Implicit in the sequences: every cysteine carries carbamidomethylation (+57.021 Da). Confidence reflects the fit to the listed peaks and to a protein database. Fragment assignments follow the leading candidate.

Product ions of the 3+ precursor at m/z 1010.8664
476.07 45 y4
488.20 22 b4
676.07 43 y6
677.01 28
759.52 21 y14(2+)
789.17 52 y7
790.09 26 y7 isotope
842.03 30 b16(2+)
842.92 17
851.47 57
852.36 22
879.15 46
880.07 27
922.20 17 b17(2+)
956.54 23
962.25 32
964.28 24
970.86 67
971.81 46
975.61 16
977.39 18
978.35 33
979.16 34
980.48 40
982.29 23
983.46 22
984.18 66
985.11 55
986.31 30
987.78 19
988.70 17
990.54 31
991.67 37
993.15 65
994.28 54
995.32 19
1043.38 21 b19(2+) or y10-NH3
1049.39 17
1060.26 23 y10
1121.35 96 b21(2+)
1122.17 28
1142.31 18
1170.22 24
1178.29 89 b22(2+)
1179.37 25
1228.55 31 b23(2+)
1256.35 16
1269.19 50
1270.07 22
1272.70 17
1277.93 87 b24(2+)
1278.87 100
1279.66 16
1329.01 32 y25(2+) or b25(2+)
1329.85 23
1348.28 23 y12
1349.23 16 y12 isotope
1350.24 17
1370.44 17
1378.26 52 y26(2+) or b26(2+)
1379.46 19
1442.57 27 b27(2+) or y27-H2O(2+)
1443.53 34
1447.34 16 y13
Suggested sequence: KFVLPENANIDAISAVCQDGVLTVTVEK (prob. 0.99)
Modified residues: only the fixed ones; Chemical formula: C133H220N34O44S; Precursor mass error: +1.0 ppm; Explained intensity: 35%; Bond coverage: 10 of 27; Measured neutral mass: 3029.577 Da

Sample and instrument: The peptides result from digestion with trypsin. Fragmentation was carried out by CID. Fragment masses are of low resolution, good to about 0.5 m/z.